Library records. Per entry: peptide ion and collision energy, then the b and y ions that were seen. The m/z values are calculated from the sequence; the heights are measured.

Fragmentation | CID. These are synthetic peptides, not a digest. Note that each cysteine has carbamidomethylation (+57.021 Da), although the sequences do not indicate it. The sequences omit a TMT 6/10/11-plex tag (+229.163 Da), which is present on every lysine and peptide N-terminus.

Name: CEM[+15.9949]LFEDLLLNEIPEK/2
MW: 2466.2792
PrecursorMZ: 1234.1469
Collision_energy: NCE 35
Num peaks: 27
376.28 8 y1
390.20 1 b1
505.32 2 y2
519.24 7 b2
602.37 100 y3
666.28 3 b3
715.46 21 y4
779.36 6 b4
844.50 9 y5
926.43 6 b5
958.54 21 y6
1055.47 7 b6
1071.62 20 y7
1170.50 27 b7
1184.71 11 y8
1283.58 10 b8
1297.79 23 y9
1396.67 16 b9
1412.82 8 y10
1509.75 13 b10
1541.86 6 y11
1623.80 5 b11
1688.93 17 y12
1752.84 12 b12
1802.01 22 y13
1865.92 22 b13
1949.05 1 y14

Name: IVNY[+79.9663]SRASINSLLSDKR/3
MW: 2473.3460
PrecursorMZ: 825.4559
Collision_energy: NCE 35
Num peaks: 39
266.69 17 y2(2+)
343.25 8 b1
367.72 1 y4(2+)
424.26 1 y5(2+)
442.32 2 b2
524.32 2 y7(2+)
532.38 65 y2
556.37 6 b3
557.29 4 b7(2+)
581.34 3 y8(2+)
600.80 1 b8(2+)
637.89 3 y9(2+)
647.40 3 y3
657.34 4 b9(2+)
681.40 2 y10(2+)
714.37 10 b10(2+)
716.92 9 y11(2+)
734.44 6 y4
757.88 4 b11(2+)
794.97 15 y12(2+)
799.40 81 b4
814.42 22 b12(2+)
838.49 2 y13(2+)
847.52 3 y5
870.97 9 b13(2+)
914.48 4 b14(2+)
960.60 5 y6
972.00 100 b15(2+)
1017.02 9 y15(2+)
1042.53 3 b6
1047.64 5 y7
1066.56 12 y16(2+)
1113.57 3 b7
1150.62 13 b16(2+)
1161.68 10 y8
1274.76 5 y9
1361.80 1 y10
1432.83 2 y11
1942.98 5 b15

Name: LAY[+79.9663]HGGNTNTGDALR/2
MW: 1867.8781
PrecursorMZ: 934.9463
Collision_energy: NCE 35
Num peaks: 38
288.20 3 y2
343.25 31 b1
359.24 86 y3
414.29 33 b2
474.27 6 y4
509.75 1 y10(2+)
511.74 2 b7(2+)
531.29 19 y5
562.26 5 b8(2+)
619.28 3 b9(2+)
632.34 22 y6
657.32 35 b3
669.81 1 b10(2+)
698.32 5 b11(2+)
728.30 7 y13(2+)
746.38 27 y7
755.83 22 b12(2+)
763.82 10 y14(2+)
791.35 26 b13(2+)
794.38 43 b4
847.43 36 y8
847.89 40 b14(2+)
851.40 27 b5
908.42 40 b6
961.47 18 y9
1018.49 24 y10
1022.47 22 b7
1075.51 59 y11
1123.51 5 b8
1212.57 49 y12
1237.56 17 b9
1338.60 3 b10
1395.63 7 b11
1455.60 15 y13
1510.65 100 b12
1526.64 26 y14
1581.69 6 b13
1694.77 23 b14

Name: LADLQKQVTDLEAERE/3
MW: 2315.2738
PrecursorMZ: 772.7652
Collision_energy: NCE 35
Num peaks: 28
304.16 7 y2
343.25 7 b1
414.29 6 b2
431.20 2 y7(2+)
433.20 2 y3
504.24 20 y4
529.32 57 b3
531.26 2 y9(2+)
564.36 16 b6(2+)
628.39 32 b7(2+)
633.28 4 y5
642.40 5 b4
677.93 28 b8(2+)
728.45 16 b9(2+)
746.37 72 y6
785.96 100 b10(2+)
837.95 5 y12(2+)
842.51 18 b11(2+)
861.39 5 y7
894.49 100 y13(2+)
907.03 47 b12(2+)
942.55 17 b13(2+)
952.00 9 y14(2+)
962.44 15 y8
987.52 25 y15(2+)
1007.07 24 b14(2+)
1061.51 9 y9
1189.57 4 y10

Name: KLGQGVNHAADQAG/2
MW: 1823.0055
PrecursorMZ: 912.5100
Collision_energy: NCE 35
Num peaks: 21
578.37 5 b7(2+)
587.43 7 b1
646.90 19 b8(2+)
669.30 5 y7
682.41 20 b9(2+)
700.51 5 b2
717.93 15 b10(2+)
757.53 3 b3
775.45 100 b11(2+)
783.34 3 y8
839.48 40 b12(2+)
874.99 24 b13(2+)
882.41 2 y9
885.59 7 b4
939.43 2 y10
942.61 2 b5
1041.68 10 b6
1124.51 3 y12
1155.72 10 b7
1237.59 3 y13
1292.78 3 b8